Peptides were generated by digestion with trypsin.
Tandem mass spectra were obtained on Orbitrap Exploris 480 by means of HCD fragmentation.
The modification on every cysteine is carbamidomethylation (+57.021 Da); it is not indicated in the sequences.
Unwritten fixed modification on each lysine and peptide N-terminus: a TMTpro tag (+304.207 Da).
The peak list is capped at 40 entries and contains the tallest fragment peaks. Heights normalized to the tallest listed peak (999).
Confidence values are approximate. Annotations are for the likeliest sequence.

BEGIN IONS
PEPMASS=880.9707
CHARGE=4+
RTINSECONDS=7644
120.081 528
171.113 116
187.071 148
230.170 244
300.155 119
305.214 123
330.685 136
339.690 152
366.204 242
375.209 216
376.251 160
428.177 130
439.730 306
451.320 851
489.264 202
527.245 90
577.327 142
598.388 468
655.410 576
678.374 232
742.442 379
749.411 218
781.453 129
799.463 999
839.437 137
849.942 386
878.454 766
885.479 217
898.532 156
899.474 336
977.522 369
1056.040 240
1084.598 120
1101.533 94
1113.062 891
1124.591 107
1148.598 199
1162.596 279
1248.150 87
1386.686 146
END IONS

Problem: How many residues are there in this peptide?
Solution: A total of 28 residues.

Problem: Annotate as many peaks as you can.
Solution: 451.32 y1+; 598.39 y2+; 655.41 y3+; 742.44 y4+; 799.46 y5+; 898.53 y6+; 1084.60 y8+; 376.25 b1+; 577.33 b3+; 678.37 b4+; 749.41 b5+; 878.45 b6+; 977.52 b7+; 1124.59 b8+; 1386.69 b10+; 849.94 b13++; 899.47 b14++; 1056.04 b17++; 1113.06 b18++; 1162.60 b19++; 781.45 y5-H2O+; 171.11 int LG; 187.07 int GE; 300.16 int AEV; 428.18 int PSEN; 527.25 int PSENV; 120.08 F immonium; 305.21 tag ion

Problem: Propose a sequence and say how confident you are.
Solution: ASNTAEVFFDGVRVPSENVLGEVGSGFK (almost certain, 99%)

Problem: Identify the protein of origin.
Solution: Very long-chain specific acyl-CoA dehydrogenase, mitochondrial (ACADVL, P49748), residues 304 to 331.

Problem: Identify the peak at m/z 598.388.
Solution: The annotation at m/z 598.388 is y2+, which stands for the last 2 residues (FK), charge 1+.